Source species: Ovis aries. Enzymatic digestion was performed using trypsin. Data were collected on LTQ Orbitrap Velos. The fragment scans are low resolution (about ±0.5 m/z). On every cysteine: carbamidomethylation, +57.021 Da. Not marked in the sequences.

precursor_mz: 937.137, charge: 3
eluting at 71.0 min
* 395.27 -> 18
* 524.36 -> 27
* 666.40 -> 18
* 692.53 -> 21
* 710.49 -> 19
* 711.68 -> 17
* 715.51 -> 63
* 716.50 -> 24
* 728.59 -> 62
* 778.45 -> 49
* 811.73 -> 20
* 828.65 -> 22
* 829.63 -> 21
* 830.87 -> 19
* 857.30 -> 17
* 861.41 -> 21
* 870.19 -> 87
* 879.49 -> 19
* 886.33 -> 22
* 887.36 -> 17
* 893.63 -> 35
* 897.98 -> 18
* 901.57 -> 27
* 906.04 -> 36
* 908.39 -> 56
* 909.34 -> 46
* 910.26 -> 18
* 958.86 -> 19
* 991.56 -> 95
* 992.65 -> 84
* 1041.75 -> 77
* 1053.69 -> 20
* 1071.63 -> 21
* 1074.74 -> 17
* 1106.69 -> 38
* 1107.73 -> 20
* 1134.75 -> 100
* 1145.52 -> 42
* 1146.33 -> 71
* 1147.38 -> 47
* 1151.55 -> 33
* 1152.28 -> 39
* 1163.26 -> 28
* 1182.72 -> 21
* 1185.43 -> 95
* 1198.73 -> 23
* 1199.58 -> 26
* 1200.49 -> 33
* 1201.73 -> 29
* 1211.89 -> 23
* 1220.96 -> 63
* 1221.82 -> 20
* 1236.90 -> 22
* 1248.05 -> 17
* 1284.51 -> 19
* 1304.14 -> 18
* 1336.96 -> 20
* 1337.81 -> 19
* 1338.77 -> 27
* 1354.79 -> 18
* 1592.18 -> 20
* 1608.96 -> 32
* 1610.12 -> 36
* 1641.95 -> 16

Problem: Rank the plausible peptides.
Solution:
1. LGAQATWTELPWPHTKVDGALCTEK: 99%

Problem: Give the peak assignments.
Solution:
524.36,b6-H2O
710.49,b7-H2O
728.59,b7 or y13^2
778.45,y7
870.19,y15^2
893.63,y8
1041.75,y18^2
1053.69,b10-H2O
1071.63,b10
1134.75,y19^2
1185.43,y20^2
1211.89,y21-H2O^2
1220.96,y21^2
1354.79,b12
1641.95,y14